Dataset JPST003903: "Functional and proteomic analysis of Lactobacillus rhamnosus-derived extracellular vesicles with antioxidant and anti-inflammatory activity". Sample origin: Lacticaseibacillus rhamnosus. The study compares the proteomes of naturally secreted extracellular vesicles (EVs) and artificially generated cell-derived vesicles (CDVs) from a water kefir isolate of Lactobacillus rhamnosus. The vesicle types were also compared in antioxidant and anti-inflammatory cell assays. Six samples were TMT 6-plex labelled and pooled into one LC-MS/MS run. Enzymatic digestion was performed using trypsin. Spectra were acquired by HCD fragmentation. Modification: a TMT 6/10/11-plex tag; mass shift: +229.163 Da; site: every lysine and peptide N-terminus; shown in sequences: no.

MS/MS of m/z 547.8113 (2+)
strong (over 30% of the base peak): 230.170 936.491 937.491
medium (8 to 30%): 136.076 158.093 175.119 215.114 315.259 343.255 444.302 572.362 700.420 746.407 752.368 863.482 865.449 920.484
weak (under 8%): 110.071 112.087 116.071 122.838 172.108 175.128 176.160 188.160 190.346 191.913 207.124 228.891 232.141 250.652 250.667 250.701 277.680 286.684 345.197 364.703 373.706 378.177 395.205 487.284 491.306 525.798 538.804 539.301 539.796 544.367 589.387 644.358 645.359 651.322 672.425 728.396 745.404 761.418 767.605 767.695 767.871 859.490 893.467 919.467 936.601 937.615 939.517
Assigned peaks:
175.119 y1
232.141 y2
395.205 y3
651.322 y5
752.368 y6
343.255 b1
444.302 b2
572.362 b3
700.420 b4
863.482 b5
158.093 y1-NH3
215.114 y2-NH3
378.177 y3-NH3
315.259 a1
544.367 a3
672.425 a4
538.804 p-H2O^2+
539.301 p-NH3^2+
112.087 immonium R-NH3
136.076 immonium Y
230.170 whole tag
Proposed sequence: LTQQYGR
Confidence: very high
Next best: none
Modifications: only the fixed ones; Molecular formula: C45[13C]4H80N13[15N]O14; Monoisotopic mass: 1093.6083 Da; Share of listed intensity explained: 43%; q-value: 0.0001; Taxon: Lacticaseibacillus rhamnosus; Observed mass: 1093.608 Da